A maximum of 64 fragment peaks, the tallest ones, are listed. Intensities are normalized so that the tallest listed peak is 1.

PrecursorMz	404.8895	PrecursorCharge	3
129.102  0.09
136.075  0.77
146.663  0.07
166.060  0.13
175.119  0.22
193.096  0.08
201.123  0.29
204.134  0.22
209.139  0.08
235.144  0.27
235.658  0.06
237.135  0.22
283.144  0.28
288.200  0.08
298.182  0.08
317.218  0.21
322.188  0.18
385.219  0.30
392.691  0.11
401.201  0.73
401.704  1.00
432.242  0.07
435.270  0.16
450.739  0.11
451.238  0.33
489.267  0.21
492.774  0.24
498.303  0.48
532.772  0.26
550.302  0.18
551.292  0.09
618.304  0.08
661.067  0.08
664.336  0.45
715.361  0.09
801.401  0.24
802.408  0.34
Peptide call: DLRLPEGDLGK
Chance of being right: 0.99
Monoisotopic mass: 1211.6510 Da | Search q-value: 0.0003 | Precursor neutral mass: 1211.647 Da | Order taken from the database: D1-L2, G10-K11
Assignments:
| m/z | ion |
|---|---|
| 129.102 | y1-H2O |
| 201.123 | a2 |
| 204.134 | y2 |
| 298.182 | b5 2+ |
| 317.218 | y3 |
| 385.219 | b3 |
| 432.242 | y4 |
| 489.267 | y5 |
| 492.774 | y9 2+ |
| 498.303 | b4 |
| 618.304 | y6 |
| 715.361 | y7 |

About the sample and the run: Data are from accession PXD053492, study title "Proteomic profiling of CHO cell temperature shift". Origin (species): Cricetulus griseus. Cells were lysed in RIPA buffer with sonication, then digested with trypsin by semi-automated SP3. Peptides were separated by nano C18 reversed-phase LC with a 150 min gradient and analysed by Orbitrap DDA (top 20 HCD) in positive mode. The sample: strain: CHO-K1 (monoclonal antibody producing); material: cells; medium: SFM-II; treatment: temperature shift to 31 °C. The digesting enzyme was trypsin. Note that the data were acquired on Orbitrap Eclipse with HCD fragmentation.